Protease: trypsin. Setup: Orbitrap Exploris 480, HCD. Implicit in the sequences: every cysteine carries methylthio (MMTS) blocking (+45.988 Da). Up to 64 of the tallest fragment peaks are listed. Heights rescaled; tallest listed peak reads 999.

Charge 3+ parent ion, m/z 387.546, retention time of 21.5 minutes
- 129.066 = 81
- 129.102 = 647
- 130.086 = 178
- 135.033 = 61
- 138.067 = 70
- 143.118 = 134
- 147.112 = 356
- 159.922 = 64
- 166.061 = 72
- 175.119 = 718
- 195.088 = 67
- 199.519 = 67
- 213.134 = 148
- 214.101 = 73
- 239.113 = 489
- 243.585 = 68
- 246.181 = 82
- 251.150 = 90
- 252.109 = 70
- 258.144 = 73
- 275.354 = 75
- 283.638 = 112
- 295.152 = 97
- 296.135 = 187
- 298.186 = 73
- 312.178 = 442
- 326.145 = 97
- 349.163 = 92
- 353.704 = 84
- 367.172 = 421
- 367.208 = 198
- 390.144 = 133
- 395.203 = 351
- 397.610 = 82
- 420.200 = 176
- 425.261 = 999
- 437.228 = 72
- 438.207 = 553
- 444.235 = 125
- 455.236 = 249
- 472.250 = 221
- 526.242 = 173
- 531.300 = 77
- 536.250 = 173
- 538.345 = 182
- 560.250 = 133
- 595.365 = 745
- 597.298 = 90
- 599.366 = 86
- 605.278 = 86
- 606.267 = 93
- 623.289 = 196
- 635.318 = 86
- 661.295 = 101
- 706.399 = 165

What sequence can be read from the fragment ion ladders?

The precursor at m/z 387.546 with charge 3+ has a neutral mass of 1159.616 Da.

The y series is read from the C-terminus and starts from water plus a proton (19.018):
y1 175.119: +156.101 = R
y2 312.178: +137.059 = H
y3 425.261: +113.083 = L/I
y4 538.345: +113.084 = L/I
y5 595.365: +57.020 = G
MH+ - last y ion: 565.26 = a gap, left open

b series | from N-terminus | start H+ (1.007):
b2 239.113: +238.106 = possibly H + T (order not shown)
b3 296.135: +57.022 = G
b4 367.172: +71.037 = A
b5 438.207: +71.035 = A
b7 623.289: +185.082 = possibly A + N, or G + Q (order not shown)

b 438.207 plus y 595.365 differs from the neutral mass plus two protons by 128.06 = Q

Putting the steps together: <238.106>GAAQGLLHR. This is not a full sequence. Leu and Ile weigh the same, so both are written L.

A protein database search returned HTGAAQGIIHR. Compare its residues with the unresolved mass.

Gap 238.106 -> HT (238.107)
The whole peptide comes to 1159.621 Da, against 1159.616 measured.

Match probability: 0.99
Assignments: {"y3": 425.26, "y5": 595.37, "y1": 175.12, "b5": 438.21, "b2": 239.11, "y2": 312.18, "b4": 367.17, "b7": 623.29, "b3": 296.14, "y4": 538.35, "b5-18": 420.20, "y6-17": 706.40, "y3^2": 213.13, "b6^2": 283.64, "y2-17": 295.15, "b7-17": 606.27, "b4-18": 349.16, "IH internal": 251.15, "b7-18": 605.28, "y6-17^2": 353.70, "GA internal": 129.07, "y5^2": 298.19}